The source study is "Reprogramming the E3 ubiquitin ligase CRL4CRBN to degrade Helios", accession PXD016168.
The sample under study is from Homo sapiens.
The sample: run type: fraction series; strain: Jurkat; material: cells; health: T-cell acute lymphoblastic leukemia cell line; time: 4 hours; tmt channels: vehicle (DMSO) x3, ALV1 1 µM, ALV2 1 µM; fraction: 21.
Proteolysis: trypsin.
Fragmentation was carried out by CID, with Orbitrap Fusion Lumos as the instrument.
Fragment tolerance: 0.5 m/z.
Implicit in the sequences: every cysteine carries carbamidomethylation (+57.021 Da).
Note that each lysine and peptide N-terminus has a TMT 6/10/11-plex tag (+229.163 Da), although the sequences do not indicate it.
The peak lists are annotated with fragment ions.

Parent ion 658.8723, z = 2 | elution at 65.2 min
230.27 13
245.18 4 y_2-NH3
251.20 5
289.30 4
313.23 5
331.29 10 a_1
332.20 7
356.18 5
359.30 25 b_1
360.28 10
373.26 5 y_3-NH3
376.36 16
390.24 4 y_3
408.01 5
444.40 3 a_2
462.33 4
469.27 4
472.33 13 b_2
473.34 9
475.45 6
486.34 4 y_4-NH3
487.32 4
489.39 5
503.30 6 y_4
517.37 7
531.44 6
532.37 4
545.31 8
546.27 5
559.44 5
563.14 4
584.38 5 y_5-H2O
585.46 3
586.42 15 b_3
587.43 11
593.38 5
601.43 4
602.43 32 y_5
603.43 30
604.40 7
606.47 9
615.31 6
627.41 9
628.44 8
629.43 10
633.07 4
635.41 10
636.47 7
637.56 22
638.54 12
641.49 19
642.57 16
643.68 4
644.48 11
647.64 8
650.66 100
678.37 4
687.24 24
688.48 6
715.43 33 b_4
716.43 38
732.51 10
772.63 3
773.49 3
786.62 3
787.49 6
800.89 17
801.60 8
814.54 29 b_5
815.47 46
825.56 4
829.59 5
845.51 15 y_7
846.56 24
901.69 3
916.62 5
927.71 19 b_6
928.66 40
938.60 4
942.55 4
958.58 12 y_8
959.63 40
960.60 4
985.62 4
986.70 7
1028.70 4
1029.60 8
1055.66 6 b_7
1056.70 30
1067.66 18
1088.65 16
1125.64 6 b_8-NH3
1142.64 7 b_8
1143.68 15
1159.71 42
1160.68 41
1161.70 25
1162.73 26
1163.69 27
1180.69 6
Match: ELNEVLQSR
Confidence: very high, 99%
Runners-up: -
Molecular formula: C53[13C]4H98N15[15N]O19
Precursor mass error: +0.1 ppm
Bonds covered: 8 of 8
From protein: Midasin (MDN1, Q9NU22)
Species: Homo sapiens